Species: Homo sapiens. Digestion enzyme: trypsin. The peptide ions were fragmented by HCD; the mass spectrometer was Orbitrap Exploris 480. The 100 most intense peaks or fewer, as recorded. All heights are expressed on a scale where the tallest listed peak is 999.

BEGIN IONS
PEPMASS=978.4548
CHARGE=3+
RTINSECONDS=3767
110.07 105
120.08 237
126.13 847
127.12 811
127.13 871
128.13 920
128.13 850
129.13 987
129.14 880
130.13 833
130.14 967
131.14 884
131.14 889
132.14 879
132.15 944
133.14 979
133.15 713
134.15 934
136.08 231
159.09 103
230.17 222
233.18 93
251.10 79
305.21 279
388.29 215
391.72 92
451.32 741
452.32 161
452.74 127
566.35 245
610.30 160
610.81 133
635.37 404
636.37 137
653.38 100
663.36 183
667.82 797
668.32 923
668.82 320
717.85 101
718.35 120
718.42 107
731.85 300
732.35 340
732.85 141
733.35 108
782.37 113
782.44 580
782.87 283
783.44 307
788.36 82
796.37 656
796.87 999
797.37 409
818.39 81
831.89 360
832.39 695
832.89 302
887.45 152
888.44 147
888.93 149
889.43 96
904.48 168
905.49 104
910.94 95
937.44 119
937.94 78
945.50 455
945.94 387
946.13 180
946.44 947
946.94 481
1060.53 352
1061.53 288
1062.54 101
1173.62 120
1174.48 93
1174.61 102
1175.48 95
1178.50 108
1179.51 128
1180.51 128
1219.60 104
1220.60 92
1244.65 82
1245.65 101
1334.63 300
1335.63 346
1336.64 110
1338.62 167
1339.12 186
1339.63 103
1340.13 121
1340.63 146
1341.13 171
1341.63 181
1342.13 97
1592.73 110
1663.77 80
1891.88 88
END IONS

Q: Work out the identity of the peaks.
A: 451.32 y1+, 566.35 y2+, 718.42 b4+, 904.48 b6+, 452.74 b6++, 1219.60 b8+, 610.30 b8++, 1334.63 b9+, 667.82 b9++, 731.85 b10++, 796.37 b11++, 831.89 b12++, 945.94 b14++, 635.37 y3-H3PO4+, 782.44 y4-H3PO4+, 391.72 y4-H3PO4++, 945.50 y5-H3PO4+, 1060.53 y6-H3PO4+, 1244.65 y8-H3PO4+, 887.45 b6-NH3+, 937.44 b14-NH3++, 120.08 Imm-F, 136.08 Imm-Y, 159.09 Imm-W, 305.21 intact tag, 126.13 reporter, 127.12 reporter, 127.13 reporter, 128.13 reporter, 128.13 reporter, 129.13 reporter, 129.14 reporter, 130.13 reporter, 130.14 reporter, 131.14 reporter, 131.14 reporter, 132.14 reporter, 132.15 reporter, 133.14 reporter, 133.15 reporter, 134.15 reporter, 452.32 y1+ 13C, 610.81 b8++ 13C, 636.37 y3-H3PO4+ 13C, 668.32 b9++ 13C, 668.82 b9++ 13C2, 732.35 b10++ 13C, 732.85 b10++ 13C2, 733.35 b10++ 13C3, 783.44 y4-H3PO4+ 13C, 796.87 b11++ 13C, 797.37 b11++ 13C2, 832.39 b12++ 13C, 832.89 b12++ 13C2, 905.49 b6+ 13C, 937.94 b14-NH3++ 13C, 1061.53 y6-H3PO4+ 13C, 1220.60 b8+ 13C, 1245.65 y8-H3PO4+ 13C, 1335.63 b9+ 13C, 1336.64 b9+ 13C2

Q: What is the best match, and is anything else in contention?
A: [TMTpro]-GRAEGEWEDQEALDYFS[Phospho]DK[TMTpro] (99%)

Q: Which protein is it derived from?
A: Bcl-2-associated transcription factor 1 (BCLAF1, Q9NYF8), residues 369 to 387.

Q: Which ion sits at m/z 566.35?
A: m/z 566.35 is labelled y2+, which refers to the last 2 residues (DK), charge 1+.

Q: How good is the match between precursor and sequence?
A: The error is +0.4 ppm relative to the theoretical m/z of 978.4544.